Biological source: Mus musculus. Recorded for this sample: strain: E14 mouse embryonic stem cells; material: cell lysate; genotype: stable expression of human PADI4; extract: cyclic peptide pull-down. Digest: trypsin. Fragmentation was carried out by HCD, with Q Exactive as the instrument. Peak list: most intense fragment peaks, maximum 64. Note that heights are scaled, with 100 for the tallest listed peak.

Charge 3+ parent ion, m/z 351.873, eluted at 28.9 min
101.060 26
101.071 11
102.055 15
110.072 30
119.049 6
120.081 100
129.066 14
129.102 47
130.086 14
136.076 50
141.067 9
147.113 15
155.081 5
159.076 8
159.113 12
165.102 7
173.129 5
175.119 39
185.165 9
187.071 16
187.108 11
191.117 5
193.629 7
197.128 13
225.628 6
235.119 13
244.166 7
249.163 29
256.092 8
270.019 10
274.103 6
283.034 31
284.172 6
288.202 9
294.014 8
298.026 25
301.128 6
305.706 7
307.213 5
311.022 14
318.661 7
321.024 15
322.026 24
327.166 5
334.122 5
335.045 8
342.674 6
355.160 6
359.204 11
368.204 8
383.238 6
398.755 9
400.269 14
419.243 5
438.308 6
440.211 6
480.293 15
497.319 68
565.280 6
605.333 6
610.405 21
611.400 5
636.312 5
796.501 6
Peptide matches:
1. AGESVLPPKR (confidence 99%)
PTMs: none; Molecular formula: C46H80N14O14; Calculated monoisotopic mass: 1052.5978 Da; Share of listed intensity explained: 28%; Backbone bonds with an ion: 6 of 9; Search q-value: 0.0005; Protein: Protein PRRC2C (Prrc2c, Q3TLH4); Position in protein: 1499-1508; Observed mass: 1052.597 Da
Peaks accounted for:
a2: 101.071
E immonium: 102.055
b2: 129.066
y1: 175.119
y4++: 249.163
internal-GES-H2O: 256.092
internal-GES: 274.103
y5++: 305.706
y3-NH3: 383.238
y7++: 398.755
y3: 400.269
y4-NH3: 480.293
y4: 497.319
y5: 610.405
y7: 796.501